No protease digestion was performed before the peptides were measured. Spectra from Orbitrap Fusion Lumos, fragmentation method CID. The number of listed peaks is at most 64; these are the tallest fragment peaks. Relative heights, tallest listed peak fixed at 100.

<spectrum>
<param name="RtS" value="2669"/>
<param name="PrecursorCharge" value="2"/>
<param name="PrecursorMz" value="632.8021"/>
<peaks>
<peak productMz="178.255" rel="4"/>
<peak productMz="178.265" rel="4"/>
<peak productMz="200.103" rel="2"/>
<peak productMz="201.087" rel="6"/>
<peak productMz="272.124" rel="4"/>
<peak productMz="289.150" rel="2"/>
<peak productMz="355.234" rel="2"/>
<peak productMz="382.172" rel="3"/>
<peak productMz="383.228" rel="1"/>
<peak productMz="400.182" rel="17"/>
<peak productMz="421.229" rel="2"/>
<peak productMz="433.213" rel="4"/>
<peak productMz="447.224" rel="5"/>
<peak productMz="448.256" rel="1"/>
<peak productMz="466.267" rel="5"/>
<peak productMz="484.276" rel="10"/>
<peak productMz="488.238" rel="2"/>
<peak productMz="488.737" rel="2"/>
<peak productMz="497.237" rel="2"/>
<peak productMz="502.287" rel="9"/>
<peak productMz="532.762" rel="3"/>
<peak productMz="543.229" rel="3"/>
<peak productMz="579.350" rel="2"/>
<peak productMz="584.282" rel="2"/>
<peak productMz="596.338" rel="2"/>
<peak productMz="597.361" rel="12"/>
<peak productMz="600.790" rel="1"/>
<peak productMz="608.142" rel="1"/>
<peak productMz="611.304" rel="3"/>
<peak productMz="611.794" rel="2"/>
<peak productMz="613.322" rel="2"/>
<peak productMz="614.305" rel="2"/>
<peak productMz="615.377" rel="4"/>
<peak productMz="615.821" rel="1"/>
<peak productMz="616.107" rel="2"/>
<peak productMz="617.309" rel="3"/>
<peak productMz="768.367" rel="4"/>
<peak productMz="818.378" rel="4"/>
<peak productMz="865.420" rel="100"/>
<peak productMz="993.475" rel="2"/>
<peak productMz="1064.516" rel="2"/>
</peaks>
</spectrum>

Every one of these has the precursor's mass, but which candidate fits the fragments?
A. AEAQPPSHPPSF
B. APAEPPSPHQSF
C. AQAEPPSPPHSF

AEAQPPSHPPSF (A).

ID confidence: high
Ions assigned:
447.224 → y4
584.282 → y5
768.367 → y7
865.420 → y8
433.213 → y8++
993.475 → y9
1064.516 → y10
532.762 → y10++
201.087 → b2
272.124 → b3
400.182 → b4
497.237 → b5
818.378 → b8
488.238 → y9-H2O++
382.172 → b4-H2O
200.103 → internal AQ
488.737 → y9-H2O++ isotope